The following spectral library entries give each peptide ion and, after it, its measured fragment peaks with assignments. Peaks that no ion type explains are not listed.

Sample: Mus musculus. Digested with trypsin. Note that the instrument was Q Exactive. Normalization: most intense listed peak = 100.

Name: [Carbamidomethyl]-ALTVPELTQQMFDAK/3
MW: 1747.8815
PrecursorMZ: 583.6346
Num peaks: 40
101.071 100 a1
102.056 21 imm E
104.053 14 imm M
120.081 84 imm F
129.066 10 b1
129.102 53 y1-H2O
130.086 24 y1-NH3
147.113 39 y1
159.077 4 int DA-CO
169.133 20 int VP-CO
187.071 5 int DA
187.143 4 int LT-CO
197.128 15 int VP
199.108 28 int PE-CO
200.140 15 y2-H2O
201.123 32 y2-NH3
212.102 5 int TQ-H2O
214.155 95 a2
215.138 9 int LT
218.150 57 y2
227.102 54 int PE
230.114 14 int TQ
242.150 39 b2
257.125 3 int QQ
263.102 11 int FD
325.187 77 b3-H2O
333.177 23 y3
340.188 16 int PEL
343.197 27 b3
358.173 4 int TQQ
394.142 11 int MFD
424.256 45 b4-H2O
442.265 3 b4
480.244 18 y4
611.284 21 y5
721.328 4 y6-H2O
722.316 13 y6-NH3
739.339 5 y6
850.378 9 y7-NH3
968.446 11 y8
ID confidence: 0.90